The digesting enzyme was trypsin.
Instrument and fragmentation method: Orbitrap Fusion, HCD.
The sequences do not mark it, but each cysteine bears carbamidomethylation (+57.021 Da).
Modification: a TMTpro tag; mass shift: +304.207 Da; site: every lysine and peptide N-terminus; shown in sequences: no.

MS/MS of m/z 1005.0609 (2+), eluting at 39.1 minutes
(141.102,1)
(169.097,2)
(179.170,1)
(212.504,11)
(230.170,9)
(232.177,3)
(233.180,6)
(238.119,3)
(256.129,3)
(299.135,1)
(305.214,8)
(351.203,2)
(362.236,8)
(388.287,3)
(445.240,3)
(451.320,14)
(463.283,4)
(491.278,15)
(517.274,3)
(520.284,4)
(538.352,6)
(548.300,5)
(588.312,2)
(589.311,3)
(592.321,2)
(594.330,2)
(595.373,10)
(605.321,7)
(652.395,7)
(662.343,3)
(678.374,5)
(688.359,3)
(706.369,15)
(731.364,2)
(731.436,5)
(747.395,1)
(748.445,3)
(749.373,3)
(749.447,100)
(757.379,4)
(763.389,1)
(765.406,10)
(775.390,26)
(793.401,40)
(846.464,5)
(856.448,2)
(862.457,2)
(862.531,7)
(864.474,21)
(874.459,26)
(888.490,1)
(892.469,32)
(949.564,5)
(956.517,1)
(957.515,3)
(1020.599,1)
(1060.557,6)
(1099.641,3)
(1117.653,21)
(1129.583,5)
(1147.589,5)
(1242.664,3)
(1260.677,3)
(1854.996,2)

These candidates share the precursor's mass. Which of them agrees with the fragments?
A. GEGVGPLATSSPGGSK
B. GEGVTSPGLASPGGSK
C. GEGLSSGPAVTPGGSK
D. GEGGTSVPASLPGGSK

D - GEGGTSVPASLPGGSK. b and y ions that find a matching peak: 9 for A, 10 for B, 14 for C and 19 for D.

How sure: 0.99
Peak identities: int(PA-CO) at 141.102 | int(PA) at 169.097 | int(PAS-H2O) at 238.119 | int(PAS) at 256.129 | int(PGGS) at 299.135 | cleaved tag at 305.214 | b1 at 362.236 | y1 at 451.320 | a2 at 463.283 | b2 at 491.278 | y2 at 538.352 | b3 at 548.300 | y3 at 595.373 | b4 at 605.321 | y4 at 652.395 | a5 at 678.374 | b5-H2O at 688.359 | b5 at 706.369 | y5-H2O at 731.436 | y5 at 749.447 | a6 at 765.406 | b6-H2O at 775.390 | b6 at 793.401 | y6 at 862.531 | a7 at 864.474 | b7-H2O at 874.459 | b7 at 892.469 | y7 at 949.564 | y8 at 1020.599 | b9 at 1060.557 | y9-H2O at 1099.641 | y9 at 1117.653 | b10-H2O at 1129.583 | b10 at 1147.589 | b11-H2O at 1242.664 | b11 at 1260.677